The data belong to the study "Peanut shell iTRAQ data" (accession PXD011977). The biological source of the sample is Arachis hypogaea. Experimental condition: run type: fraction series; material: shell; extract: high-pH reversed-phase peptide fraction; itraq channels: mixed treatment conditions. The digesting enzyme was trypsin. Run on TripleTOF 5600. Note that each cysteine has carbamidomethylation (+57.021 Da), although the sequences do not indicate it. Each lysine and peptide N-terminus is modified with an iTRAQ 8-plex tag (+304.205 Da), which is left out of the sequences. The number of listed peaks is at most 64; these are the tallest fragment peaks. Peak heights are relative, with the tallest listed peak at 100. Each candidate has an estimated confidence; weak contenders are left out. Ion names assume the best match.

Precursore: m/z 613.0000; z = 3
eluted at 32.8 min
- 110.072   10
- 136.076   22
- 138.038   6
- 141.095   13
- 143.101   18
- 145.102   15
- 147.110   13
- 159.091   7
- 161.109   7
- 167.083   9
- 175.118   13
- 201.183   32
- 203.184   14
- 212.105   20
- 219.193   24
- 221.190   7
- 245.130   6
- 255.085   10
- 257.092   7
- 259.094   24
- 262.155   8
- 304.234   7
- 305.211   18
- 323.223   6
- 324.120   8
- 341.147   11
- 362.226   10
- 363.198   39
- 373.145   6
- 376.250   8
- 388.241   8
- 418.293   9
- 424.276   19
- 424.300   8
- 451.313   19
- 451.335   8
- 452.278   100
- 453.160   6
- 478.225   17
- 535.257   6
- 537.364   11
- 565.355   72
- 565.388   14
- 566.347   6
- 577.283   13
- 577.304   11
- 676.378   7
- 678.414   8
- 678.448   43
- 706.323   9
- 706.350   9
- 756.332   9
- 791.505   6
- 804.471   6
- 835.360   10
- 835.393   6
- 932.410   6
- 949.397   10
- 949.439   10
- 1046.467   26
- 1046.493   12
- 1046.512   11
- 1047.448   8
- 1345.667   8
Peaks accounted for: 175.118 [y1], 262.155 [y2], 363.198 [y3], 478.225 [y4], 577.304 [y5], 706.350 [y6], 835.393 [y7], 949.439 [y8], 1046.467 [y9], 452.278 [b1], 565.355 [b2], 678.448 [b3], 932.410 [y8-NH3], 537.364 [a2], 341.147 [int. PNE], 305.211 [intact tag]
Peptide call: FIILPNEEVDTSR (confident)
Modifications: only the fixed ones
Theoretical neutral mass: 1835.9936 Da
Precursor error: -8.4 ppm
Bonds covered: 12 of 12
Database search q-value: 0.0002
Precursor neutral mass: 1835.978 Da
Stretches of unproven order: none